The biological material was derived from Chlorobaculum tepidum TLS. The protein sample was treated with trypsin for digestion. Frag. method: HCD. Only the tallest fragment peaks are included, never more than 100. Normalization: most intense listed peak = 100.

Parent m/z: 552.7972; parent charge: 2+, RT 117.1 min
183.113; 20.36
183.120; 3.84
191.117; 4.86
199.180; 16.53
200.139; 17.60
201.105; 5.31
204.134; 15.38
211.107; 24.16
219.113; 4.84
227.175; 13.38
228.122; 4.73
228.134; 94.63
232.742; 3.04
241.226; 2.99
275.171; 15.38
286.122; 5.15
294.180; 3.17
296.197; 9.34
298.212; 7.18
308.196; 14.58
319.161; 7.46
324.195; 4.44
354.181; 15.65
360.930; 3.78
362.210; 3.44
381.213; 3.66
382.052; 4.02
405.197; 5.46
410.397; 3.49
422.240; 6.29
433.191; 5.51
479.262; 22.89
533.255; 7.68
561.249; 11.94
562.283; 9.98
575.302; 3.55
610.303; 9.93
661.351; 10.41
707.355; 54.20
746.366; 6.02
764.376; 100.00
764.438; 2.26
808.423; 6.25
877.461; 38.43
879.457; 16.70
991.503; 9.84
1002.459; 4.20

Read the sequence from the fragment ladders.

The neutral mass calculated from the precursor m/z 552.7972 and charge 2+ is 1103.580 Da.

y series, read from the C-terminus, starting from water plus a proton (19.018):
y2 204.134: +185.116 = maybe G + K; order not shown
y3 275.171: +71.037 = A
y4 422.240: +147.069 = F
y5 479.262: +57.022 = G
y6 610.303: +131.041 = M
y7 707.355: +97.052 = P
y8 764.376: +57.021 = G
y9 877.461: +113.085 = L/I
y10 991.503: +114.042 = N
From the final y ion to the whole peptide (MH+): 113.08 = L/I

So far the sequence reads LNLGPMGFA[185.116], with masses in place of the unread parts. L stands for leucine or isoleucine, which have the same mass.

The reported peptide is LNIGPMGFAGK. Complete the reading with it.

- GK: calculated 185.116, observed 185.116
Total: 1103.580 Da calculated, 1103.580 Da from the precursor.

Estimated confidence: 99%
Matched peaks: 764.376 (y8); 228.134 (b2); 707.355 (y7); 877.461 (y9); 211.107 (b2-NH3); 479.262 (y5); 200.139 (a2); 354.181 (y7²⁺); 204.134 (y2); 275.171 (y3); 561.249 (PMGFAG internal); 610.303 (y6); 991.503 (y10); 422.240 (y4); 433.191 (PMGF internal); 286.122 (GPM internal); 191.117 (FA-CO internal); 219.113 (FA internal); 324.195 (b3-NH3); 381.213 (b4-NH3)
Likely also present: LLAFVGSVDGK (2+), giving 227.175 (b2); 298.212 (b3); 319.161 (y3); 562.283 (y6); 661.351 (y7); 808.423 (y8); 879.457 (y9)